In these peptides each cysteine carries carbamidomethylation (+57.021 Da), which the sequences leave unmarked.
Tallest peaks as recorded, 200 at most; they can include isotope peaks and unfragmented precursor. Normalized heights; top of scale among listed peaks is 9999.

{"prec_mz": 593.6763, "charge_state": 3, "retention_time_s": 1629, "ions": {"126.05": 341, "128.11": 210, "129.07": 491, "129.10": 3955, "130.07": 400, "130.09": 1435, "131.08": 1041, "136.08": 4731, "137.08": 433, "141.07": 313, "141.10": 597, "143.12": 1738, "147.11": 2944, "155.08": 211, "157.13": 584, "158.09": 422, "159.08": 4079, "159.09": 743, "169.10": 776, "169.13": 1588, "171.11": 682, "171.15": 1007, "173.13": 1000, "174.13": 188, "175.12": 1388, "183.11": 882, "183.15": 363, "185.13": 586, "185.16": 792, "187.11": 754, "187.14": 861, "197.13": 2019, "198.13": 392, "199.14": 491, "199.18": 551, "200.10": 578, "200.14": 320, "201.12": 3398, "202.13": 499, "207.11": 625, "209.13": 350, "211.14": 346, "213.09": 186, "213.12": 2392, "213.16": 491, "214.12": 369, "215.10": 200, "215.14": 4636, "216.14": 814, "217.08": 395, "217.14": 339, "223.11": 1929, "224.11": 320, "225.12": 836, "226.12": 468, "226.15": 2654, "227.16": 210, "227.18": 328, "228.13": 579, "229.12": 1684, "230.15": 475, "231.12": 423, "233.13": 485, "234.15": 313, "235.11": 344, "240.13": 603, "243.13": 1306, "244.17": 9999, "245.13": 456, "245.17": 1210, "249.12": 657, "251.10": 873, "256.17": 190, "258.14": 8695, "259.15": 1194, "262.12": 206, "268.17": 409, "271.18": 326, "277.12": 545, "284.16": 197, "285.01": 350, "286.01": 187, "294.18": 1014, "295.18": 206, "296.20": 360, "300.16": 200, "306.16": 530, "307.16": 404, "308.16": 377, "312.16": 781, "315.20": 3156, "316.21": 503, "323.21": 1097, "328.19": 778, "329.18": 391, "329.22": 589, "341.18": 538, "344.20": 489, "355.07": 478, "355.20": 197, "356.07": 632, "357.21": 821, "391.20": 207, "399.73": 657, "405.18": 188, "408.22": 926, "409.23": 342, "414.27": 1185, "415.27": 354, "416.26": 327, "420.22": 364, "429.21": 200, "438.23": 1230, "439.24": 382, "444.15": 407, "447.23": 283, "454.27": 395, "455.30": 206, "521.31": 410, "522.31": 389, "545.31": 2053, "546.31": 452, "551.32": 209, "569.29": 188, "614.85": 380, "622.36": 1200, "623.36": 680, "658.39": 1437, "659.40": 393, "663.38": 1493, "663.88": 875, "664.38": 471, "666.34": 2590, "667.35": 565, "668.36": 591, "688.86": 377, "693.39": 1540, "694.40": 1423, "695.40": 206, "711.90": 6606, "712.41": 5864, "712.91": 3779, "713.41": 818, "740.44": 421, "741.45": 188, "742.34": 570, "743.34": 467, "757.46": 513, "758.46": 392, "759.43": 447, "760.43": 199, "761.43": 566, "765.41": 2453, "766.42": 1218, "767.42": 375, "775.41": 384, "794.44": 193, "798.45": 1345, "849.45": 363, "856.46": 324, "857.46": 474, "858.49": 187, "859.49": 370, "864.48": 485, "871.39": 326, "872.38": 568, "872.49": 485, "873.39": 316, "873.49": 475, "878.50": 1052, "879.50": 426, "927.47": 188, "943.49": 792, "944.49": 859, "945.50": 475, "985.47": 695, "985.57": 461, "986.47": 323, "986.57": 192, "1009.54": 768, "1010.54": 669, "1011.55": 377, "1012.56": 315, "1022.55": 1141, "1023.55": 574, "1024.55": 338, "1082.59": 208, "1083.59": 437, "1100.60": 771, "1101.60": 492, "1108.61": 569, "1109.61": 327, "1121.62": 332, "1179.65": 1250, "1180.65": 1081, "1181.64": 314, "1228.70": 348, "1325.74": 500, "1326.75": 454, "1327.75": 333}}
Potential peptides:
  TGVVPPKDIDVIMVAPK [near certain]
Elemental formula: C81H139N19O23S | Calculated mass: 1778.0012 Da | Precursor error: +3.3 ppm | Share of listed intensity explained: 50% | Bonds covered: 15 of 16 | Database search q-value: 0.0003
Assigned peaks:
* 244.17 = y2
* 258.14 = b3
* 711.90 = y13(2+)
* 712.41 = y13(2+) isotope
* 159.08 = b2
* 129.10 = y1-H2O
* 712.91 = y13(2+) 2nd isotope
* 315.20 = y3
* 147.11 = y1
* 226.15 = y2-H2O
* 666.34 = int. PPKDID
* 545.31 = y5
* 663.38 = y12(2+)
* 658.39 = y6
* 130.09 = y1-NH3
* 438.23 = int. PPKD
* 245.17 = y2 isotope
* 259.15 = b3 isotope
* 414.27 = y4
* 1022.55 = b10
* 323.21 = int. PPK
* 131.08 = a2
* 294.18 = int. VPP
* 663.88 = y12(2+) isotope
* 357.21 = b4
* 713.41 = y13(2+) 3rd isotope
* 328.19 = int. IDV
* 1100.60 = y10
* 240.13 = b3-H2O
* 668.36 = int. PKDIDV
* 329.22 = a4
* 1023.55 = b10 isotope
* 761.43 = y14(2+)
* 667.35 = int. PPKDID isotope
* 341.18 = int. PKD
* 757.46 = y7
* 316.21 = y3 isotope
* 1325.74 = y12
* 1101.60 = y10 isotope
* 344.20 = int. VIM
* 872.49 = y8
* 230.15 = a3
* 873.49 = y8 isotope
* 664.38 = y12(2+) 2nd isotope
* 985.57 = y9
* 1326.75 = y12 isotope
* 546.31 = y5 isotope
* 759.43 = b15-H2O(2+)
* 740.44 = y7-NH3
* 268.17 = int. VAP
* 454.27 = b5
* 659.40 = y6 isotope
* 758.46 = y7 isotope
* 439.24 = int. PPKD isotope
* 614.85 = y11(2+)
* 296.20 = int. VVP
* 415.27 = y4 isotope
* 1228.70 = y11
* 1024.55 = b10 2nd isotope
* 1327.75 = y12 2nd isotope
* 1121.62 = b11
* 141.07 = b2-H2O
* 227.16 = y2-H2O isotope
* 551.32 = b6
* 1082.59 = y10-H2O
* 295.18 = int. VPP isotope
* 794.44 = b8
* 986.57 = y9 isotope
* 256.17 = int. GVV
* 569.29 = int. PKDID
* 741.45 = y7-NH3 isotope

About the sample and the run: Digestion was done with trypsin. Instrument: Q Exactive, HCD.